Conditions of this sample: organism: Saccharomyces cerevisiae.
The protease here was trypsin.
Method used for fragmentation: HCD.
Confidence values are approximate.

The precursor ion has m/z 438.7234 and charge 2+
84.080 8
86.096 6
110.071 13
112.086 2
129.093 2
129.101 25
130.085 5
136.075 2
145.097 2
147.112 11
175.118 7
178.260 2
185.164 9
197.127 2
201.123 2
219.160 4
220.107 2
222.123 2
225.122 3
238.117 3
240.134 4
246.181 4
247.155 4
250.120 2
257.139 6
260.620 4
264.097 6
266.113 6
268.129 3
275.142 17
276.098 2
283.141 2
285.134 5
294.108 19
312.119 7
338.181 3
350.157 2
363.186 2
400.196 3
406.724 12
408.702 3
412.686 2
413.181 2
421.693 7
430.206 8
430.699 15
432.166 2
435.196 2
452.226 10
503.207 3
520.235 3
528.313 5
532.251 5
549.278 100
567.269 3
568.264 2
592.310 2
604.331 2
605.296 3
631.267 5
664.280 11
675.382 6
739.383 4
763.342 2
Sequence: HFM[Oxidation]AQVK
Conf.: 99%
Other candidates: -
Calculated monoisotopic mass: 875.4324 Da
Mass error: -0.1 ppm
Bond coverage: 6 of 6
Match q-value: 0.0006
Observed mass: 875.432 Da
Stretches of unproven order: none
Ions assigned: y1-H2O (129.10), Imm-H (110.07), prec-CH4SO 2+ (406.72), y1 (147.11), Imm-K-NH3 (84.08), prec-NH3 2+ (430.21), a2 (257.14), y6-CH4SO (675.38), y1-NH3 (130.09), b2 (285.13), b5 (631.27), y5-CH4SO (528.31), y2 (246.18), y6 (739.38), b4 (503.21), b5-CH4SO (567.27), y5 (592.31), b3 (432.17)